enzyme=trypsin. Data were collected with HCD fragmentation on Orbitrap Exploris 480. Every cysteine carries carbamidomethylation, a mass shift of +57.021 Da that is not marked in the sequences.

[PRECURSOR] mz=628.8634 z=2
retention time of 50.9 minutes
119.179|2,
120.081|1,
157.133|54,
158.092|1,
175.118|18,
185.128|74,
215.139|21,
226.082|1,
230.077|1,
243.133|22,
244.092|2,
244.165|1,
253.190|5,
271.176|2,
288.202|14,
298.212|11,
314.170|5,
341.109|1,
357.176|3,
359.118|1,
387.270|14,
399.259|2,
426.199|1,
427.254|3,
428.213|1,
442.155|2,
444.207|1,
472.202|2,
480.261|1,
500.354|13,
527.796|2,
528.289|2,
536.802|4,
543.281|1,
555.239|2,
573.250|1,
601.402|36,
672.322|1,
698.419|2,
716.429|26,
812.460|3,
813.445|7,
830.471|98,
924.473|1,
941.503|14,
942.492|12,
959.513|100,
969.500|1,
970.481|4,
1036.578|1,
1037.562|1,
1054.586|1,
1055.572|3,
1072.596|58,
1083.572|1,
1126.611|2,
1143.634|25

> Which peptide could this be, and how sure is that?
{"LALENDTLVIR": "near certain, 99%"}

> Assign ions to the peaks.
{"157.133": "a2", "158.092": "y1-NH3", "175.118": "y1", "185.128": "b2", "215.139": "internal TL", "226.082": "internal EN-H2O", "230.077": "internal ND", "243.133": "internal LE", "244.092": "internal EN", "271.176": "y2-NH3", "288.202": "y2", "298.212": "b3", "314.170": "internal ALE", "341.109": "internal END-H2O", "357.176": "internal LEN", "359.118": "internal END", "387.270": "y3", "399.259": "a4", "427.254": "b4", "428.213": "internal ALEN", "444.207": "internal NDTL", "472.202": "internal LEND", "480.261": "y8++", "500.354": "y4", "527.796": "y9-H2O++", "528.289": "y9-NH3++", "536.802": "y9++", "601.402": "y5", "698.419": "y6-H2O", "716.429": "y6", "812.460": "y7-H2O", "813.445": "y7-NH3", "830.471": "y7", "941.503": "y8-H2O", "942.492": "y8-NH3", "959.513": "y8", "1054.586": "y9-H2O", "1055.572": "y9-NH3", "1072.596": "y9", "1126.611": "y10-NH3", "1143.634": "y10"}